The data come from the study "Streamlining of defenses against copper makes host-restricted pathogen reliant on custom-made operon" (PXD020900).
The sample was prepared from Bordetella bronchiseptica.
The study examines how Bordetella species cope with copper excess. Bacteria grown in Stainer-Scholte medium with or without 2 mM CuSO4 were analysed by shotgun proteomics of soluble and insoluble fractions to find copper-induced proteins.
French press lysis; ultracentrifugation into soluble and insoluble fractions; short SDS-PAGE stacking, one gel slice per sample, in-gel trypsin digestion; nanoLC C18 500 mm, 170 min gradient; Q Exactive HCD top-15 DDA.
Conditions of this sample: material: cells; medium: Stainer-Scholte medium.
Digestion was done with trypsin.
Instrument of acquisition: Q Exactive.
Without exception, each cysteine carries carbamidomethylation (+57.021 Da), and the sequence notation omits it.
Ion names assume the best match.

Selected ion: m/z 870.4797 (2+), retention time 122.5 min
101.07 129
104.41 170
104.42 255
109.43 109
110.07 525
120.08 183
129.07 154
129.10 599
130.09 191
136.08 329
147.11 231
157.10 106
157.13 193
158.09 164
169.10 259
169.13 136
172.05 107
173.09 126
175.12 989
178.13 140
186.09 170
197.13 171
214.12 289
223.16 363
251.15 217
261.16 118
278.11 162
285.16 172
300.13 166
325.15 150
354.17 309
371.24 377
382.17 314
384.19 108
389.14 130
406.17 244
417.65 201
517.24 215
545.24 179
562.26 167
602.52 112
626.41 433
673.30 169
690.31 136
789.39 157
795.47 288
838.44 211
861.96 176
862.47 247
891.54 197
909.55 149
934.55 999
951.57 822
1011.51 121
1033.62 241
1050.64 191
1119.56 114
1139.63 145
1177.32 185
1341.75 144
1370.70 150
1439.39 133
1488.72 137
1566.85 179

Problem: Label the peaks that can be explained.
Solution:
y(1) +R	175.12
y(3) +PV	371.24
y(5) +VR	626.41
y(8) +PVE	951.57
y(9) +V	1050.64
b(2) +VG	157.10
b(3) +G	214.12
b(4) +A	285.16
b(6) +NY	562.26
b(7) +Q	690.31
b(8) +V	789.39
y(1)-NH3	158.09
y(8)-NH3	934.55
y(9)-NH3	1033.62
b(5)-NH3	382.17
b(6)-NH3	545.24
a(2)	129.10
precursor-NH3^2+	861.96
int. GA	129.07
int. VP-CO	169.13
int. AN	186.09
int. VP	197.13
int. NY	278.11
int. GGAN	300.13
int. NYQ	406.17
immonium Q	101.07
immonium Y	136.08
precursor-NH3^2+ isotope	862.47

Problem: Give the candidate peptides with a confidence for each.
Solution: VGGANYQVPVEVRPVR 0.99